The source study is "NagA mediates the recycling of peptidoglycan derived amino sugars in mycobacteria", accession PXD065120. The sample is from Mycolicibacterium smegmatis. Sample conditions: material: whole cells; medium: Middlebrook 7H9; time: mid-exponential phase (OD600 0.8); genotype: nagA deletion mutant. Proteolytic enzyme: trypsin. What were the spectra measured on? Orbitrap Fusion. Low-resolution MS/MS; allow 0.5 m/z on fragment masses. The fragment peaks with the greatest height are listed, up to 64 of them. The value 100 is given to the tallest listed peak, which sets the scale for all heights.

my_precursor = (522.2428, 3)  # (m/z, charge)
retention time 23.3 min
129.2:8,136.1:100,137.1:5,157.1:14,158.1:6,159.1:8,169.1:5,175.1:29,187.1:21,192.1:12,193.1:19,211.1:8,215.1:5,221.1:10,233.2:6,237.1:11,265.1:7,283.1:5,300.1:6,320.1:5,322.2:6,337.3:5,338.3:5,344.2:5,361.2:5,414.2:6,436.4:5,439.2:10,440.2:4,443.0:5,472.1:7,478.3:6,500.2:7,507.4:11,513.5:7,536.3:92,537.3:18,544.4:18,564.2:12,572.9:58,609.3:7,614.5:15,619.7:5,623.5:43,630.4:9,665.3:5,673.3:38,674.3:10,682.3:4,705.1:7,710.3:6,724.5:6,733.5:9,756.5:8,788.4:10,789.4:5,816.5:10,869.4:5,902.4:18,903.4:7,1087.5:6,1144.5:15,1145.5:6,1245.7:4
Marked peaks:
m/z 136.1: immonium Y
m/z 536.3: y4
m/z 572.9: y10 2+
m/z 623.5: y11 2+
m/z 673.3: y5
m/z 175.1: y1
m/z 537.3: y4 isotope
m/z 902.4: y7
m/z 544.4: y9 2+
m/z 1144.5: y10
m/z 614.5: b12 2+ or y11-H2O 2+
m/z 157.1: b2
m/z 674.3: y5 isotope
m/z 788.4: y6
m/z 439.2: y3
m/z 733.5: y13 2+
m/z 129.2: a2
m/z 211.1: b4 2+ or y3-H2O 2+
m/z 903.4: y7 isotope
m/z 705.1: y12 2+
m/z 1087.5: y9
m/z 1145.5: y10 isotope
m/z 478.3: b5
m/z 789.4: y6 isotope
m/z 338.3: y2
m/z 337.3: y5 2+
m/z 1245.7: y11
Top hit: VGYTGGQNDHPTYR
Conf.: high
Alternatives: -
Elemental formula: C67H97N21O23
Monoisotopic mass: 1563.7066 Da
Mass error: -0.0 ppm
Intensity explained: 67%
Cleavages seen: 12 of 13
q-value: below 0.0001
Protein's organism: Mycolicibacterium smegmatis